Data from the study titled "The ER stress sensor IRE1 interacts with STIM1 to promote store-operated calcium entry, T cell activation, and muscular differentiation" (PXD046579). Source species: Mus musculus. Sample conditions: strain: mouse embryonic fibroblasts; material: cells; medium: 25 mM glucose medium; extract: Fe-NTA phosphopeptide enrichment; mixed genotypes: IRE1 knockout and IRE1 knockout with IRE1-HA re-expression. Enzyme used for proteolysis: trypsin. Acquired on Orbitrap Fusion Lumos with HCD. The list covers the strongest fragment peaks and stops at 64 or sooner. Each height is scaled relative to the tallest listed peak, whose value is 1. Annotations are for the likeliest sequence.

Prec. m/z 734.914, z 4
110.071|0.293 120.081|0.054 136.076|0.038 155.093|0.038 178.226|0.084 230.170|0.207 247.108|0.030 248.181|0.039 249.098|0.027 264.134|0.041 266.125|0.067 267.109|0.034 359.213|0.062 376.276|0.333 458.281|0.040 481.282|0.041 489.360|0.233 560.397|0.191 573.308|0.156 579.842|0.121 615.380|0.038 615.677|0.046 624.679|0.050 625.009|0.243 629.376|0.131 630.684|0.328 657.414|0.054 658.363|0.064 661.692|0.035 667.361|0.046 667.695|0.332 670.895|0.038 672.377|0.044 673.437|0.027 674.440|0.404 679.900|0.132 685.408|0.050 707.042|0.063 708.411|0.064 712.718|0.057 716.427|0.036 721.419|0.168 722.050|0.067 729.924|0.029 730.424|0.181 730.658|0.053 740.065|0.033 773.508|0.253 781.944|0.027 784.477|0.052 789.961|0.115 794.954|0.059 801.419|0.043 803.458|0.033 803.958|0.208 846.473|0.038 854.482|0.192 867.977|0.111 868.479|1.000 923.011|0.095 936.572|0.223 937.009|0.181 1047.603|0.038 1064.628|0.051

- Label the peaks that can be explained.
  {"376.28": "y1 +K[+229.1629]", "489.36": "y2 +I", "560.40": "y3 +A", "674.44": "y4 +N", "773.51": "y5 +V", "936.57": "y6 +Y", "1064.63": "y7 +Q", "359.21": "b1 +[+229.1629]-E", "458.28": "b2 +V", "573.31": "b3 +D", "672.38": "b4 +V", "801.42": "b5 +E", "579.84": "b6^2+ +K[+229.1629]", "629.38": "b7^2+ +V", "679.90": "b8^2+ +T", "730.42": "b9^2+ +T", "803.96": "b10^2+ +F", "868.48": "b11^2+ +E", "937.01": "b12^2+ +H", "625.01": "b12^3+", "667.70": "b13^3+ +Q", "722.05": "b14^3+ +Y", "657.41": "y4-17", "1047.60": "y7-17", "670.90": "b8-18^2+", "721.42": "b9-18^2+", "794.95": "b10-18^2+", "730.66": "prec-17^4+", "249.10": "EH-18 internal", "266.13": "HQ internal", "267.11": "EH internal", "110.07": "H immonium", "120.08": "F immonium", "136.08": "Y immonium", "230.17": "intact tag"}

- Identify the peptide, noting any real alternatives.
  [+229.1629]-EVDVEK[+229.1629]VTTFEHQYVNAIK[+229.1629]
Est. probability: 99%

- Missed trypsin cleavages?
  Missed sites: 1, after K6.

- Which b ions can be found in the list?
  b1, b2, b3, b4, b5, b6, b7, b8, b9, b10, b11, b12, b13 and b14.

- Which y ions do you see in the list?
  y1, y2, y3, y4, y5, y6 and y7.